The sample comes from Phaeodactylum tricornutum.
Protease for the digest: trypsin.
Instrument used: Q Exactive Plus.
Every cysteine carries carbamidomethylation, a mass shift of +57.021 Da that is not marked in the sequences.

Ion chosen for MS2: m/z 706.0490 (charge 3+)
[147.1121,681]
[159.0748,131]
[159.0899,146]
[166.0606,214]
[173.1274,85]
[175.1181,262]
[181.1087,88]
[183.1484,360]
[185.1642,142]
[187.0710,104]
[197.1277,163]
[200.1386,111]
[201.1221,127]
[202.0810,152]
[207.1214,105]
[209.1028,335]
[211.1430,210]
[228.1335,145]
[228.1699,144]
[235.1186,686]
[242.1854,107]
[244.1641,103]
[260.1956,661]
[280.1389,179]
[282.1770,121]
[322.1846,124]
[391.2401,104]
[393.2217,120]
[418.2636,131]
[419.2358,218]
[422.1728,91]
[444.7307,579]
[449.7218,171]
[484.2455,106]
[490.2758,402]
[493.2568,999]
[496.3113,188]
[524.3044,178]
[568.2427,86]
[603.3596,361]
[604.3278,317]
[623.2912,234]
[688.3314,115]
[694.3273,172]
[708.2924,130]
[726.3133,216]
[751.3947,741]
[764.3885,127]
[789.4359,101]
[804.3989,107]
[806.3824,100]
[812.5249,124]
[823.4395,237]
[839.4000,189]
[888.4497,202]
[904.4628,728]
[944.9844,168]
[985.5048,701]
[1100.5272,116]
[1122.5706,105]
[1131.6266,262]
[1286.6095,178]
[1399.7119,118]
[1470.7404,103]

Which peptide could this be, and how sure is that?
VKPIAHAIWDPHFGESAIK (99%)

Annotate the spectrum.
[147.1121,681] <y1+>
[159.0748,131] <internal-SA>
[159.0899,146] <Imm-W>
[166.0606,214] <unassigned>
[173.1274,85] <unassigned>
[175.1181,262] <unassigned>
[181.1087,88] <internal-AH-CO>
[183.1484,360] <unassigned>
[185.1642,142] <unassigned>
[187.0710,104] <internal-GE>
[197.1277,163] <unassigned>
[200.1386,111] <unassigned>
[201.1221,127] <y4-NH3++>
[202.0810,152] <unassigned>
[207.1214,105] <internal-PH-CO>
[209.1028,335] <internal-AH>
[211.1430,210] <b2-NH3+>
[228.1335,145] <unassigned>
[228.1699,144] <b2+>
[235.1186,686] <internal-PH>
[242.1854,107] <y2-H2O+>
[244.1641,103] <unassigned>
[260.1956,661] <y2+>
[280.1389,179] <internal-AHA>
[282.1770,121] <unassigned>
[322.1846,124] <internal-IAH>
[391.2401,104] <unassigned>
[393.2217,120] <internal-IAHA>
[418.2636,131] <y4+>
[419.2358,218] <internal-PIAH>
[422.1728,91] <unassigned>
[444.7307,579] <y8++>
[449.7218,171] <unassigned>
[484.2455,106] <unassigned>
[490.2758,402] <internal-PIAHA>
[493.2568,999] <y9++>
[496.3113,188] <unassigned>
[524.3044,178] <unassigned>
[568.2427,86] <unassigned>
[603.3596,361] <internal-PIAHAI>
[604.3278,317] <y6+>
[623.2912,234] <unassigned>
[688.3314,115] <unassigned>
[694.3273,172] <unassigned>
[708.2924,130] <unassigned>
[726.3133,216] <unassigned>
[751.3947,741] <y7+>
[764.3885,127] <unassigned>
[789.4359,101] <unassigned>
[804.3989,107] <y14++>
[806.3824,100] <unassigned>
[812.5249,124] <unassigned>
[823.4395,237] <unassigned>
[839.4000,189] <unassigned>
[888.4497,202] <y8+>
[904.4628,728] <unassigned>
[944.9844,168] <y17++>
[985.5048,701] <y9+>
[1100.5272,116] <y10+>
[1122.5706,105] <unassigned>
[1131.6266,262] <b10+>
[1286.6095,178] <y11+>
[1399.7119,118] <unassigned>
[1470.7404,103] <y13+>

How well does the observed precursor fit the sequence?
Computed m/z 706.0495, giving -0.6 ppm error.

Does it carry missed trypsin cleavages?
Zero.